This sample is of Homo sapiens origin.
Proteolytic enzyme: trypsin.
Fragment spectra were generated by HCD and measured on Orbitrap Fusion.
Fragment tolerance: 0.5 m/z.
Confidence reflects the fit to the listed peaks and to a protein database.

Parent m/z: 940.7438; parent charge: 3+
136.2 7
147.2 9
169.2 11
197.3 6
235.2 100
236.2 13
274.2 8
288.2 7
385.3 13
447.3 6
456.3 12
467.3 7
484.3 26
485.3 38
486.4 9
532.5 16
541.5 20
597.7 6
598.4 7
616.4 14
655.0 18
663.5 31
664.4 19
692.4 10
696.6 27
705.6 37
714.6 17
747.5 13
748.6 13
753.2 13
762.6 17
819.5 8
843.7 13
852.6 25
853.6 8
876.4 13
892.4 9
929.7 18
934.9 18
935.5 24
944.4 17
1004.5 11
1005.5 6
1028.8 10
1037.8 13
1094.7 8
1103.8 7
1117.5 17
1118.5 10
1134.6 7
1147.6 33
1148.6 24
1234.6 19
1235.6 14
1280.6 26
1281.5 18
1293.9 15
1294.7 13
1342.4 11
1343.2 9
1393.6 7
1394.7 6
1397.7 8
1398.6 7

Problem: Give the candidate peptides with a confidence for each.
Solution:
* HPSWMAAYHMNTIYLQEMMHSNQ (almost certain, 99%)

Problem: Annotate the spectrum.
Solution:
235.2 b2+
485.3 y4+
663.5 b11++
1280.6 y10+
852.6 b14++
541.5 b9++
655.0 b11-H2O++
934.9 precursor-H2O+++
1281.5 y10+ 13C
714.6 b12++
944.4 b8+
1117.5 y9+
1293.9 y21++
616.4 y5+
876.4 y7+
1037.8 b17++
1342.4 y22++
1004.5 y8+
1118.5 y9+ 13C
692.4 b6-H2O+ or b17+++
486.4 y4+ 13C
147.2 y1+
136.2 imm. Y
467.3 y4-H2O+
1393.6 y11+
1005.5 y8+ 13C
1394.7 y11+ 13C